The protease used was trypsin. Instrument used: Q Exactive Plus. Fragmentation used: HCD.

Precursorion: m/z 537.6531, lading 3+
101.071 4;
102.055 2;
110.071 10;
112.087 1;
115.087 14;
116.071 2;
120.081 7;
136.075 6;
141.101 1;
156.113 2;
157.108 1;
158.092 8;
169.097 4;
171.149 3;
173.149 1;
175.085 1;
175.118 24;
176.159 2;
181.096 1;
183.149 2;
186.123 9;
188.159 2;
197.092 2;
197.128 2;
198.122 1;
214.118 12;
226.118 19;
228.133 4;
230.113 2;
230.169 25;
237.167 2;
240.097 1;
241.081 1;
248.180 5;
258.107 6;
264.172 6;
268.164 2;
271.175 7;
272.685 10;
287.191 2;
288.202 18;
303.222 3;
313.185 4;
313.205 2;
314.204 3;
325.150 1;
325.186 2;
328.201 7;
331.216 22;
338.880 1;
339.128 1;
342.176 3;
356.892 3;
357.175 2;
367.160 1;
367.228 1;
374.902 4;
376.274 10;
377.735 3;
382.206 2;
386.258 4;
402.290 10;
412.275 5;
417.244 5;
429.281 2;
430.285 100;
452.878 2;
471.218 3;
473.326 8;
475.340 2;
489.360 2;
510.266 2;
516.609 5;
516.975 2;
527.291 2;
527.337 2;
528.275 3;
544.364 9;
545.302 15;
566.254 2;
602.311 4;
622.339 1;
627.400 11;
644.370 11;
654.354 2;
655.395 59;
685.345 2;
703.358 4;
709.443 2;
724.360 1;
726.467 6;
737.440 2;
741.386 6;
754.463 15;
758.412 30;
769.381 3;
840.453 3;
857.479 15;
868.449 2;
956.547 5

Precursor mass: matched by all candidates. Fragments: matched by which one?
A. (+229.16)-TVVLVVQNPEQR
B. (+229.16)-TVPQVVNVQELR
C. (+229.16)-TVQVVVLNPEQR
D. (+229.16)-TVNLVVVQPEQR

It is B, (+229.16)-TVPQVVNVQELR. Per candidate, the matched b and y ions number 3 for A, 13 for B, 3 for C and 3 for D.

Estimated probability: 99%
Fragment annotation:
101.07 imm. Q
102.06 imm. E
112.09 imm. R-NH3
157.11 y1-H2O
158.09 y1-NH3
175.12 y1
186.12 int VN-CO
197.13 int VP
198.12 int PQ-CO
214.12 int VN
226.12 int PQ
228.13 int QV
230.11 int QE-CO
230.17 intact tag
240.10 int QE-H2O
258.11 int QE
271.18 y2-NH3
288.20 y2
303.22 a1
313.19 int VVN
325.19 int VPQ
331.22 b1
342.18 int NVQ
357.18 int VQE
402.29 a2
412.28 b2-H2O
417.24 y3
430.29 b2
471.22 int NVQE
527.29 y4-H2O
527.34 b3
528.28 y4-NH3
545.30 y4
627.40 a4
644.37 y5
655.40 b4
726.47 a5
737.44 b5-NH3
741.39 y6-NH3
754.46 b5
758.41 y6
840.45 y7-NH3
857.48 y7
956.55 y8